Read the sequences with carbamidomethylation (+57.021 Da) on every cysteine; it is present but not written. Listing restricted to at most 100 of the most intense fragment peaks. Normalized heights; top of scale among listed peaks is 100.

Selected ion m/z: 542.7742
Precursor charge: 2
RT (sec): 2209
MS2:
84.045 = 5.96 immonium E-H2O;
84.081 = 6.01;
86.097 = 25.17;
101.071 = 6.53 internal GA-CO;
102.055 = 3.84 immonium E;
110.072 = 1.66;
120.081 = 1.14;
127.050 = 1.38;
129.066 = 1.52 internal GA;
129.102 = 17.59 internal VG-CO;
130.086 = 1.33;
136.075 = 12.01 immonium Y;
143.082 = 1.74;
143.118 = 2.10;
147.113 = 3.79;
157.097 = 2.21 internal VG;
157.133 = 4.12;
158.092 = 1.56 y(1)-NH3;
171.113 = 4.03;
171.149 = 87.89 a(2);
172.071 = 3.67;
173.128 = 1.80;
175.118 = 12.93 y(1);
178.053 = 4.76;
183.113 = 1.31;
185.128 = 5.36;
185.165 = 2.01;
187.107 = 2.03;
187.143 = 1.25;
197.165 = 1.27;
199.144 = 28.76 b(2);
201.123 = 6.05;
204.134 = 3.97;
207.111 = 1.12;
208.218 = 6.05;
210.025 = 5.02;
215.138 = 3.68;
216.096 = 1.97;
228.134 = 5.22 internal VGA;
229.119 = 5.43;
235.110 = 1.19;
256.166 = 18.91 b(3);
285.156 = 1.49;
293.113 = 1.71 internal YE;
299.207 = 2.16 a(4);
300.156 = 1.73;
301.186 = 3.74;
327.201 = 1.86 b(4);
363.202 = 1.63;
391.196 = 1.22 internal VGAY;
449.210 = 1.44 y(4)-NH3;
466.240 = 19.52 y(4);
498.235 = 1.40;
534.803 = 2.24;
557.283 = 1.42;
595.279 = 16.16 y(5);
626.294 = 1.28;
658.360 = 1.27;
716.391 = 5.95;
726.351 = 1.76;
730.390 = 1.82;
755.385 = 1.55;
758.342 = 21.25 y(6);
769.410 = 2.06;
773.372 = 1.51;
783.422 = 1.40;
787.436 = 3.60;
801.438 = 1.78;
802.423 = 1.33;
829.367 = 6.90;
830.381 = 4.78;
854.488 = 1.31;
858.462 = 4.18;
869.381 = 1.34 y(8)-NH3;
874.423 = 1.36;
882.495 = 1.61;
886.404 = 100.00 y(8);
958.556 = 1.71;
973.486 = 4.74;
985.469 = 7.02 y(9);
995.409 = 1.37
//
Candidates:
#1 VVGAYEGYAR [near certain, 99%]
Elemental formula: C49H73N13O15
Monoisotopic mass: 1083.5349 Da
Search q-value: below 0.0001
Protein: Vitamin B12-dependent ribonucleotide reductase (RAM_12180, A0A9R0NUM4)
Protein positions: 482-491
Species: Amycolatopsis mediterranei
Neutral mass: 1083.534 Da

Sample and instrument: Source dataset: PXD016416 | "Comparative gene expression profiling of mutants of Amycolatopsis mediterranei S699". In terms of species, the sample is from Amycolatopsis mediterranei S699. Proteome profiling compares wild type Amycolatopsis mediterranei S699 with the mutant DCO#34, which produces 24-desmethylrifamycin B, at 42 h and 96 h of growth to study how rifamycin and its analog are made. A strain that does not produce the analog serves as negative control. Cells lysed in SDS/DTT buffer with heat-freeze cycles and bead beating, acetone/TCA precipitation, trypsin digestion (in-solution or in-gel), nanoLC C18 reversed-phase with data-dependent MS/MS on an Orbitrap. The sample: material: cells. The digest was prepared with trypsin. Instrument used: Q Exactive.